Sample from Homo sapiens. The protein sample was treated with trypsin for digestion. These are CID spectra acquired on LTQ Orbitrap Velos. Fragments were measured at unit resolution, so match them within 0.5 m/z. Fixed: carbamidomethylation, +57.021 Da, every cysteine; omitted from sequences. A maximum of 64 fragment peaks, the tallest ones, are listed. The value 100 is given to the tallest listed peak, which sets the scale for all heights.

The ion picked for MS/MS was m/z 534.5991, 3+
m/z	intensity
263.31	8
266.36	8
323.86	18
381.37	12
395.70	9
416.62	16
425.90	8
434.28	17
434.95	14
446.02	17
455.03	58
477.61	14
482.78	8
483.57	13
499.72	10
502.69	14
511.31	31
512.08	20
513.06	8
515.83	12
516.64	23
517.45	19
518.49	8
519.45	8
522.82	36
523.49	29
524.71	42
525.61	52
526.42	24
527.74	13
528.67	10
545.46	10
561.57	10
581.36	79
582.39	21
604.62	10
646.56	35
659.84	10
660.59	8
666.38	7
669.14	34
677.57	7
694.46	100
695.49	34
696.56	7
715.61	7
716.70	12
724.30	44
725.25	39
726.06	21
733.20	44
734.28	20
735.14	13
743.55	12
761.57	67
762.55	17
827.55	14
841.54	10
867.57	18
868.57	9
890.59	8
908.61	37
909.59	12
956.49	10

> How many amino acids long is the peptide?
13 residues.

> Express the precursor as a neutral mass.
Taking the proton mass 1.00728 off the m/z and then multiplying by 3 gives 1600.775 Da.

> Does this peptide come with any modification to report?
Yes. On the peptide: a heavy SILAC label on K11 and a heavy SILAC label on K13.

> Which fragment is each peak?
266.36	b2
323.86	y5++
381.37	y6++
434.28	b4-H2O
455.03	y7++
511.31	y8++
545.46	y4
581.36	b5
582.39	b5 isotope
604.62	y10++
646.56	y5
669.14	y11++
694.46	b6
695.49	b6 isotope
733.20	y12++
761.57	y6
762.55	y6 isotope
841.54	b7
890.59	y7-H2O
908.61	y7
909.59	y7 isotope
956.49	b8

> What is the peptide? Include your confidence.
HQEGEIFDTEK(+6.02)EK(+6.02)
Estimated confidence: 99%

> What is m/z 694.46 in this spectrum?
m/z 694.46 is identified as b6, representing the first 6 residues (HQEGEI), charge 1+.

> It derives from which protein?
Large ribosomal subunit protein eL6 (RPL6, Q02878), residues 227 to 239.

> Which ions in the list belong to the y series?
y4, y5, y6, y7, y8, y10, y11 and y12.

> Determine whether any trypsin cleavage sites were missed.
None were missed.